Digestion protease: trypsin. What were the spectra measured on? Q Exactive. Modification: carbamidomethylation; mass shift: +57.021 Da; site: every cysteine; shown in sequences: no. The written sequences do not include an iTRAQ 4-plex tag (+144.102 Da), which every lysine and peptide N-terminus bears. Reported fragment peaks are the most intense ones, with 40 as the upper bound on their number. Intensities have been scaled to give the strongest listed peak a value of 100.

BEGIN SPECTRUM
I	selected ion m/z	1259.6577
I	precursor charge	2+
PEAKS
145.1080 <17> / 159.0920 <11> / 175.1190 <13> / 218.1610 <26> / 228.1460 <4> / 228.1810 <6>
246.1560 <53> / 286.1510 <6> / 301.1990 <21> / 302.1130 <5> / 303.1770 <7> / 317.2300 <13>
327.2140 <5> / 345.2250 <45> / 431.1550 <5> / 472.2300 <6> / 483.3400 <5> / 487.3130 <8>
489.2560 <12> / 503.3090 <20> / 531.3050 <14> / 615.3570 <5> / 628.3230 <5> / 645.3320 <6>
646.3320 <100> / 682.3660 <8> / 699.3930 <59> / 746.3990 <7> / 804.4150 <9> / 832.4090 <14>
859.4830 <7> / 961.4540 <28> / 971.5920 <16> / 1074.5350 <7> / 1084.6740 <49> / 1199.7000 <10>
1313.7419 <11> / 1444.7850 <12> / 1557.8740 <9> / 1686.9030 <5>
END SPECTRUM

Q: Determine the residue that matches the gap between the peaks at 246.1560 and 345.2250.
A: Observed 99.0690, residue mass 99.0684, matched to valine (V).

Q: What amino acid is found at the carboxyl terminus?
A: Arginine, i.e. R.

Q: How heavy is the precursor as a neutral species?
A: With 1.00728 as the proton mass, (m/z − 1.00728) × 2 = 2517.301 Da.

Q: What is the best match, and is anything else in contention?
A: TVWDWELMNDIKPIWQR
Probability correct: 99%

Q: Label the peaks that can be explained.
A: {"whole tag": 145.1080, "imm(W)": 159.0920, "y1": 175.1190, "a1": 218.1610, "b1": 246.1560, "y2-NH3": 286.1510, "WD internal": 302.1130, "y2": 303.1770, "a2": 317.2300, "b2-H2O": 327.2140, "b2": 345.2250, "DWE internal": 431.1550, "y3-NH3": 472.2300, "IKP internal": 483.3400, "y3": 489.2560, "a3": 503.3090, "b3": 531.3050, "NDIK internal": 615.3570, "b4-H2O": 628.3230, "b4": 646.3320, "y5-NH3": 682.3660, "y5": 699.3930, "a5": 804.4150, "b5": 832.4090, "b6": 961.4540, "y6": 971.5920, "b7": 1074.5350, "y7": 1084.6740, "y8": 1199.7000, "y9": 1313.7419, "y10": 1444.7850, "y11": 1557.8740, "y12": 1686.9030}

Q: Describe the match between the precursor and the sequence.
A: Expected m/z 1259.6614; deviation -2.9 ppm.

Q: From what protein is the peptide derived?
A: Endoplasmin (Hsp90b1, P08113), residues 329 to 345.